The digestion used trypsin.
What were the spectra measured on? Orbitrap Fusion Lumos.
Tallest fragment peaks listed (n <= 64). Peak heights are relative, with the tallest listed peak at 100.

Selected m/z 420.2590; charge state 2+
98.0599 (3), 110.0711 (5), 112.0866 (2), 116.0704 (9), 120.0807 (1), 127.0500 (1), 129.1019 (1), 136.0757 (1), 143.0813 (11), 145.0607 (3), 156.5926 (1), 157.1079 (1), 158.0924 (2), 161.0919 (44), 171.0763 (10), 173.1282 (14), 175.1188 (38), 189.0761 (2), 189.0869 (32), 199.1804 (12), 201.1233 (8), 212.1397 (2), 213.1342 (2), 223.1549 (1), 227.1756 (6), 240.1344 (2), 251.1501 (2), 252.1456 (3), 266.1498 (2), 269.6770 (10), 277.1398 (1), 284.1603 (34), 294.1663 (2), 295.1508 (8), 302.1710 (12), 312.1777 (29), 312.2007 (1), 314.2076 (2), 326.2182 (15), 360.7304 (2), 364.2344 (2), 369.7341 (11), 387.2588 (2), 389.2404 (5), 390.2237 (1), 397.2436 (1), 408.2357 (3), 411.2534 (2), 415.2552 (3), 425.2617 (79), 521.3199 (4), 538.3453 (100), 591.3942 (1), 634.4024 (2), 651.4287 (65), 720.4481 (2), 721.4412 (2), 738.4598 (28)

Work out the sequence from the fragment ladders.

The precursor appears at m/z 420.2590 with charge 2+; its neutral mass is 838.503 Da.

y ladder (C-terminus first), start = water + proton (19.018):
y1 175.1188: +156.1010 = R
y2 312.1777: +137.0589 = H
y3 425.2617: +113.0840 = L/I
y4 538.3453: +113.0836 = L/I
y5 651.4287: +113.0834 = L/I
y6 738.4598: +87.0311 = S
From the last y ion to the intact peptide (MH+): 101.05 = T

The b ions, taken from the N-terminus, build up from a proton (1.007):
b2 189.0869: +188.0796 = maybe G + M, or S + T; order not shown
b3 302.1710: +113.0841 = L/I
b4 415.2552: +113.0842 = L/I
Last b ion to MH+ minus water: 406.24 = a stretch of undetermined residues

The matched sequence, TSLLLHR, has a theoretical mass of 838.502 Da. The masses do not tell L from I, so that choice is not read from the ladders.

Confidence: secure
Peaks accounted for:
mz,ion
175.1188,y1+
312.1777,y2+
425.2617,y3+
538.3453,y4+
269.6770,y4++
651.4287,y5+
326.2182,y5++
738.4598,y6+
369.7341,y6++
189.0869,b2+
302.1710,b3+
415.2552,b4+
157.1079,y1-H2O+
158.0924,y1-NH3+
294.1663,y2-H2O+
295.1508,y2-NH3+
408.2357,y3-NH3+
521.3199,y4-NH3+
634.4024,y5-NH3+
720.4481,y6-H2O+
721.4412,y6-NH3+
360.7304,y6-H2O++
171.0763,b2-H2O+
284.1603,b3-H2O+
397.2436,b4-H2O+
161.0919,a2+
387.2588,a4+
411.2534,precursor-H2O++
173.1282,internal SL-CO
199.1804,internal LL-CO
201.1233,internal SL
223.1549,internal LH-CO
227.1756,internal LL
251.1501,internal LH
314.2076,internal SLL
364.2344,internal LLH
110.0711,H immonium
112.0866,R-NH3 immonium